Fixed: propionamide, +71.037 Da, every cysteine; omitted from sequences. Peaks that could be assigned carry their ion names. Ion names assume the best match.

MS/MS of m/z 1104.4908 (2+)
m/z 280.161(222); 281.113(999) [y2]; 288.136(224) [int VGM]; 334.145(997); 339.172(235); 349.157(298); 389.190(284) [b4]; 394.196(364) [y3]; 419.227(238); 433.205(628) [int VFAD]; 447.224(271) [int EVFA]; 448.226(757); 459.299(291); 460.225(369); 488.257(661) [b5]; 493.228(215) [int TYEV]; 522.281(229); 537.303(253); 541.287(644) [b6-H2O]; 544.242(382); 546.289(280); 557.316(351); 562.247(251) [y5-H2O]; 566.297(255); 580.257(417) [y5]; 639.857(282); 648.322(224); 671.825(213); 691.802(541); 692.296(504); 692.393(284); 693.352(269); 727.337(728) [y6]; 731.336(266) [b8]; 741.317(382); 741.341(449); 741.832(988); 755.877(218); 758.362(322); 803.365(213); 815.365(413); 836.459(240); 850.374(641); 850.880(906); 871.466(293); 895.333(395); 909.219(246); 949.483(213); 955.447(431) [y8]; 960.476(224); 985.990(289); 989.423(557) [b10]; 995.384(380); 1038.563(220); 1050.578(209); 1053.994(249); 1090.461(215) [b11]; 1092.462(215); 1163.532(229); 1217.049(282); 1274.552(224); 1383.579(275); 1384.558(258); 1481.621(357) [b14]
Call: TVGMVAGDEETYEVFADLFD
Probability correct: 0.99
Alternatives: none
Mods: none; Chemical formula: C98H142N20O36S; Monoisotopic mass: 2206.9616 Da; Matched intensity: 31%; Protein: Creatine kinase U-type, mitochondrial (CKMT1A, P12532); Protein positions: 104-123; Species: Homo sapiens

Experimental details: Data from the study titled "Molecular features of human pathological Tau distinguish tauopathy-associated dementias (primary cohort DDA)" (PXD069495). Taxon: Homo sapiens. Sample conditions: material: cerebral cortex; clinical group: chronic traumatic encephalopathy; extract: sarkosyl-insoluble fraction. Protein cleavage by trypsin. MS/MS acquired on timsTOF Pro.